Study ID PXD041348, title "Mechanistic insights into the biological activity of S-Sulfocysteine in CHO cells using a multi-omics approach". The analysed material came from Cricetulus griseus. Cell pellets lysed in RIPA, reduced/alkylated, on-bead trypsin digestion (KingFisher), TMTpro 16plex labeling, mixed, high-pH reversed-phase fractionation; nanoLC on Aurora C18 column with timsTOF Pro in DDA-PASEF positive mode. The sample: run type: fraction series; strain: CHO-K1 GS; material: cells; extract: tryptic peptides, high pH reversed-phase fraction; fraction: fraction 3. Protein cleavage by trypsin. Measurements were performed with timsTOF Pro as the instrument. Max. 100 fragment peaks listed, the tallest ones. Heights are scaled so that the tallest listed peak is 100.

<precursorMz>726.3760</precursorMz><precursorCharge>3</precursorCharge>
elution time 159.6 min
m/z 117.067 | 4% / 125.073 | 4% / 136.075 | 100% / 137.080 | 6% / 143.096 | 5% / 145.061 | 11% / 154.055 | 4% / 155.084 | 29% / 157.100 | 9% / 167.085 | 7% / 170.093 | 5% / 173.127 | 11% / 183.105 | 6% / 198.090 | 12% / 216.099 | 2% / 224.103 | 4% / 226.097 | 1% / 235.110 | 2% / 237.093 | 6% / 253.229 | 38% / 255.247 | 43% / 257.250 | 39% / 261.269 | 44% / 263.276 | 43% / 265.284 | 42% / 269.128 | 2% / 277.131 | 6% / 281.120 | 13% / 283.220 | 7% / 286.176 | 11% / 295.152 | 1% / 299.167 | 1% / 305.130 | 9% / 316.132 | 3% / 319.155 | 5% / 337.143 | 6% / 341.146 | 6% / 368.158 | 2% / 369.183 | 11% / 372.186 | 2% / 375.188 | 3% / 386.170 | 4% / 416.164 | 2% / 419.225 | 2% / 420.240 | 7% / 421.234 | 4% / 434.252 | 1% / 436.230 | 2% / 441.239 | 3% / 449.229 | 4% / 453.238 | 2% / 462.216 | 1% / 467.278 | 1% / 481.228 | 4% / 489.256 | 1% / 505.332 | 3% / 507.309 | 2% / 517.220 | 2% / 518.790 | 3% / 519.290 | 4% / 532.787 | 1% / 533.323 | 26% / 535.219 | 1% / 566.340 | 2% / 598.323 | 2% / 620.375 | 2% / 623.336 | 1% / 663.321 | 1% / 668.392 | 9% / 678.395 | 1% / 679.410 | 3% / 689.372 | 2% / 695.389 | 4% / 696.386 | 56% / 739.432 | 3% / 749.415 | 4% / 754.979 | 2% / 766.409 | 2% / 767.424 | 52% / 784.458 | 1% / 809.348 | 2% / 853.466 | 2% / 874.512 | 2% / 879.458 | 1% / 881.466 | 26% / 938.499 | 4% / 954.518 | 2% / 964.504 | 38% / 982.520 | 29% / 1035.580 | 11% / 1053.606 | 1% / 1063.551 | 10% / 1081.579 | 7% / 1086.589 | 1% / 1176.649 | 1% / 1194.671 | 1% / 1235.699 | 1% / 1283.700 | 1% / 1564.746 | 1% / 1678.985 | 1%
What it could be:
#1 (+304.21)-DLYANTVLSGGTTMYPGI (99%)
PTMs: a TMTpro tag on the N-terminus | Theoretical neutral mass: 2176.1047 Da | Bond coverage: 9 of 17 | Order not shown by the fragments: S9-Y15, P16-I18
Identified fragments:
- 136.075: imm(Y)
- 696.386: b3
- 767.424: b4
- 964.504: b6-H2O
- 982.520: b6
- 533.323: b2
- 881.466: b5
- 286.176: y3
- 668.392: a3
- 1081.579: b7
- 420.240: b1
- 137.080: imm(Y) isotope
- 749.415: b4-H2O
- 739.432: a4
- 505.332: a2
- 216.099: internal GGT
- 853.466: a5
- 954.518: a6
- 663.321: y6-H2O
- 1176.649: b8-H2O
- 1194.671: b8